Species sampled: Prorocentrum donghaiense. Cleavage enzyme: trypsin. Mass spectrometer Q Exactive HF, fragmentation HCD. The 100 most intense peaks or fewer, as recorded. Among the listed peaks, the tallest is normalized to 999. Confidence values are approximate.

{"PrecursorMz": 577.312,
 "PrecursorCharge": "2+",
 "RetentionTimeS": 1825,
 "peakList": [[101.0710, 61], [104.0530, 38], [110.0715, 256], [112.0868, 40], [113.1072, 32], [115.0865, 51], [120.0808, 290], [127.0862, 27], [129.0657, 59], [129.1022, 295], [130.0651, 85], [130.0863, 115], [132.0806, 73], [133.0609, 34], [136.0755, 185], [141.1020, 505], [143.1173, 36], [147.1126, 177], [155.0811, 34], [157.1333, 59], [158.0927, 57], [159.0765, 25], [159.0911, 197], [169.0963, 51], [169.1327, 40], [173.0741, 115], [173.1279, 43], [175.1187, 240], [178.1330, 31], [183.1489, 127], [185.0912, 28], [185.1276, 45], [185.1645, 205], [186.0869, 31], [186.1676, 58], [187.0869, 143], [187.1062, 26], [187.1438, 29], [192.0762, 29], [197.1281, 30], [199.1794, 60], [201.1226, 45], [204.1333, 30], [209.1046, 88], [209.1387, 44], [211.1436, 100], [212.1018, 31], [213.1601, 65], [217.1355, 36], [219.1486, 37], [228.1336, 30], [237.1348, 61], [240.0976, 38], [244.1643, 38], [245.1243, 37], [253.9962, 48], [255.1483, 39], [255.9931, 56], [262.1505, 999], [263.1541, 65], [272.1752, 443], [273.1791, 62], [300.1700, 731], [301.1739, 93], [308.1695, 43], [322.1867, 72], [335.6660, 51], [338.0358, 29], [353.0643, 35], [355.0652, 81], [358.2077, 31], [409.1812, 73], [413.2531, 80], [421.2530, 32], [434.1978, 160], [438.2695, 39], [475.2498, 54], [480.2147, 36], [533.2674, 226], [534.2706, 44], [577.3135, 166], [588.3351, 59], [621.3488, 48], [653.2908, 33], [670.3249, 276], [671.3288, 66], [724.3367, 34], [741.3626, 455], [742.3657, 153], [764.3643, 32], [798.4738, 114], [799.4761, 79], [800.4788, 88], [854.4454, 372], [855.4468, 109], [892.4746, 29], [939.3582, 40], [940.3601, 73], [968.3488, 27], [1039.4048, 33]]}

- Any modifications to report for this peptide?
  No reportable modification.

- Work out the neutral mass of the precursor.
  With 1.00728 as the proton mass, (m/z − 1.00728) × 2 = 1152.609 Da.

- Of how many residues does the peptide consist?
  The peptide is 10 residues long.

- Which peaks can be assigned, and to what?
  175.1187 = y1, 262.1505 = y2, 434.1978 = y4, 533.2674 = y5, 670.3249 = y6, 335.6660 = y6++, 741.3626 = y7, 854.4454 = y8, 300.1700 = b2, 413.2531 = b3, 621.3488 = b5, 158.0927 = y1-NH3, 245.1243 = y2-NH3, 724.3367 = y7-NH3, 272.1752 = a2, 157.1333 = internal IA-CO, 185.1276 = internal IA, 209.1046 = internal AH, 209.1387 = internal HV-CO, 237.1348 = internal HV, 308.1695 = internal AHV, 322.1867 = internal IAH, 409.1812 = internal HVGD, 421.2530 = internal IAHV, 110.0715 = immonium H, 112.0868 = immonium R-NH3, 159.0911 = immonium W, 263.1541 = y2 M+1, 273.1791 = a2 M+1, 301.1739 = b2 M+1, 534.2706 = y5 M+1, 671.3288 = y6 M+1, 742.3657 = y7 M+1, 855.4468 = y8 M+1

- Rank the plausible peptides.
  LWIAHVGDSR [0.99]

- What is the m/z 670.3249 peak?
  It is y6 at m/z 670.3249: the last 6 residues (HVGDSR), charge 1+.

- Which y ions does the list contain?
  y1, y2, y4, y5, y6, y7 and y8.

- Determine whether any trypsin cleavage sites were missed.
  It has none.